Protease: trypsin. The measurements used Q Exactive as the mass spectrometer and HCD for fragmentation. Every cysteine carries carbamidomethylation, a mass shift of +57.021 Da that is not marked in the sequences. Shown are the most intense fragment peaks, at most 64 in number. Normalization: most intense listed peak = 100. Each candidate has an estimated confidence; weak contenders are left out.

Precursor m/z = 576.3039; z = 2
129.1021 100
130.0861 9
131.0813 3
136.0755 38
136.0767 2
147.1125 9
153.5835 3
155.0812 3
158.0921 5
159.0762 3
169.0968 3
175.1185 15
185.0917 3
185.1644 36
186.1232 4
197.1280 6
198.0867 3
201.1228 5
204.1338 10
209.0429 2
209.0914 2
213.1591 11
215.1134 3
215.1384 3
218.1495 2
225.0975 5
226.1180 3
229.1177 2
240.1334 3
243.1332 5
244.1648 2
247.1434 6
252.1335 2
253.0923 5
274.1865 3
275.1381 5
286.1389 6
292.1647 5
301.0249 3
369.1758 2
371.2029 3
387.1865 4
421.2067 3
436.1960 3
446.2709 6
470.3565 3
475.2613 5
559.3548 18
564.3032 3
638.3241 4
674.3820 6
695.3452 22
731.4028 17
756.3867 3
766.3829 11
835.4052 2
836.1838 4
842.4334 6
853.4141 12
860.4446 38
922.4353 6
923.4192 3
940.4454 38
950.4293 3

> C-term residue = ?
Residue: arginine (R).

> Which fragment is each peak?
| m/z | ion |
|---|---|
| 136.0755 | immonium Y |
| 158.0921 | y1-NH3 |
| 175.1185 | y1 |
| 215.1134 | y2-NH3 |
| 275.1381 | b2-NH3 |
| 286.1389 | internal GDI |
| 292.1647 | b2 |
| 421.2067 | b3 |
| 446.2709 | y4 |
| 559.3548 | y5 |
| 674.3820 | y6 |
| 731.4028 | y7 |
| 842.4334 | y8-H2O |
| 860.4446 | y8 |

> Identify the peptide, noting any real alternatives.
* YKEGDIITGR: 0.98

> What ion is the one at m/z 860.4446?
m/z 860.4446 is due to y8, that is, the last 8 residues (EGDIITGR), charge 1+.

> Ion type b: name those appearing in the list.
b2 and b3.